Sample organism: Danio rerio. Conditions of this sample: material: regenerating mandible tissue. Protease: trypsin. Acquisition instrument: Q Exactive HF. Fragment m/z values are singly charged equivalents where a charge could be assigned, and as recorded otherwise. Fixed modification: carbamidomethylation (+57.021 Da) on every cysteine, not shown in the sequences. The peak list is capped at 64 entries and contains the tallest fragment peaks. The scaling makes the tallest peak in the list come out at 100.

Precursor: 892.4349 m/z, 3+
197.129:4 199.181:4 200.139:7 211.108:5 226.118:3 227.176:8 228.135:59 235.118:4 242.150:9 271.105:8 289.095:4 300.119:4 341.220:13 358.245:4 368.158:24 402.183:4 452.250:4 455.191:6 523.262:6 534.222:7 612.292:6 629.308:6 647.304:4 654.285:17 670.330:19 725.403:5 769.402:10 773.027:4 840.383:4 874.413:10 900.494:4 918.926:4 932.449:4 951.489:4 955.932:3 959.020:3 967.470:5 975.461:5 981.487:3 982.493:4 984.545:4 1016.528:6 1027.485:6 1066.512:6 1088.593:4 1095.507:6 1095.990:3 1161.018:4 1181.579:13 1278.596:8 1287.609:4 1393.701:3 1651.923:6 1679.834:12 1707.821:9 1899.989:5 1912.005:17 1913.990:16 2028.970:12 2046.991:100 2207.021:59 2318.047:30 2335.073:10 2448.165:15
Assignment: LNIQCPIECLRPDLLADAQSPHD
Certainty: almost certain, 99%
Not ruled out: none close
Theoretical neutral mass: 2674.2843 Da | Explained intensity: 69% | From protein: Fibronectin 1a isoform X1 (fn1a, A0AC58GCT6) | Protein's organism: Danio rerio | Observed mass: 2674.283 Da
Peaks accounted for:
197.129 4 n/a
199.181 4 internal-LL-CO
200.139 7 a2
211.108 5 b2-NH3
226.118 3 n/a
227.176 8 internal-LL
228.135 59 b2
235.118 4 internal-PH
242.150 9 internal-IQ
271.105 8 y2
289.095 4 internal-QC
300.119 4 n/a
341.220 13 b3
358.245 4 n/a
368.158 24 y3
402.183 4 internal-IQC
452.250 4 b4-NH3
455.191 6 y4
523.262 6 n/a
534.222 7 n/a
612.292 6 b5-NH3
629.308 6 b5
647.304 4 n/a
654.285 17 y6
670.330 19 n/a
725.403 5 n/a
769.402 10 internal-PIECLR
773.027 4 n/a
840.383 4 n/a
874.413 10 n/a
900.494 4 n/a
918.926 4 y16^2
932.449 4 n/a
951.489 4 n/a
955.932 3 n/a
959.020 3 n/a
967.470 5 n/a
975.461 5 y17^2
981.487 3 n/a
982.493 4 n/a
984.545 4 n/a
1016.528 6 n/a
1027.485 6 n/a
1066.512 6 y10
1088.593 4 n/a
1095.507 6 y19-NH3^2
1095.990 3 n/a
1161.018 4 n/a
1181.579 13 n/a
1278.596 8 y12
1287.609 4 n/a
1393.701 3 n/a
1651.923 6 n/a
1679.834 12 n/a
1707.821 9 y15
1899.989 5 n/a
1912.005 17 n/a
1913.990 16 n/a
2028.970 12 y18-H2O
2046.991 100 y18
2207.021 59 y19
2318.047 30 y20-NH3
2335.073 10 y20
2448.165 15 y21